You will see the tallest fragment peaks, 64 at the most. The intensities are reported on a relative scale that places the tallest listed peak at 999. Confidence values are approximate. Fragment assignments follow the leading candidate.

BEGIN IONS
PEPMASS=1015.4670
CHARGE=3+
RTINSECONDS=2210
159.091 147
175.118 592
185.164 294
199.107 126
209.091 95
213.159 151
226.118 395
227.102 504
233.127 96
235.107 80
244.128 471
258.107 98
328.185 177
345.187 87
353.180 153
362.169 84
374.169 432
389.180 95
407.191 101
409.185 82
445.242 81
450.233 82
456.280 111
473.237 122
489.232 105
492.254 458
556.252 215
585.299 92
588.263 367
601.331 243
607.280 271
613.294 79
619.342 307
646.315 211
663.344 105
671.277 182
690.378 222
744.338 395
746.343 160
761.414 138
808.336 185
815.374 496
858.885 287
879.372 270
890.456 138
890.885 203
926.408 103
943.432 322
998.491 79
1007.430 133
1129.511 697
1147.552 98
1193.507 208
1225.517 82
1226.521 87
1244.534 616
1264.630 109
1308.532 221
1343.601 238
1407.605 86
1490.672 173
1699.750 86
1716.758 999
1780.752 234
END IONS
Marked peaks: {"y14-CH4SO": 1716.758, "y9-CH4SO": 1129.511, "y10-CH4SO": 1244.534, "y1": 175.118, "y7-CH4SO": 815.374, "y4-CH4SO": 492.254, "int(PEF)": 374.169, "y6-CH4SO": 744.338, "int(PEFVD)": 588.263, "y8-CH4SO": 943.432, "b5": 619.342, "a2": 185.164, "y14-CH4SO^2": 858.885, "y5-CH4SO": 607.280, "y7": 879.372, "b5-H2O": 601.331, "y11-CH4SO": 1343.601, "y14": 1780.752, "b6": 690.378, "y10": 1308.532, "y4": 556.252, "y9": 1193.507, "y14^2": 890.885, "y6": 808.336, "y5": 671.277, "b3": 328.185, "y12-CH4SO": 1490.672, "b2": 213.159, "W immonium": 159.091, "b8": 890.456, "b7": 761.414, "y8": 1007.430, "int(VPEF)": 473.237, "b4": 456.280, "b12": 1264.630, "int(DKY)": 407.191, "b11-H2O": 1147.552, "y3-CH4SO": 345.187, "y11": 1407.605, "int(FVD)": 362.169, "y3": 409.185}
Peptide matches:
1. VLDKYAAETSSVPEFVDWQAHDFSM[Oxidation]R (99%)
Modifications: oxidation on M25
Precursor mass error: -7.6 ppm
Bond coverage: 18 of 25
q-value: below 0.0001
Neutral mass: 3043.379 Da
Order not shown by the fragments: V1-L2, T9-V12, P13-F15, S24-M25

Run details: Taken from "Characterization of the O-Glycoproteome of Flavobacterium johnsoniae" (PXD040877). Sample species: Flavobacterium johnsoniae UW101. Sample conditions: strain: UW101; material: soluble fraction; extract: SDS-PAGE gel bands, trypsin digest. Proteins were subjected to digestion with trypsin. Source instrument: Orbitrap Fusion Lumos.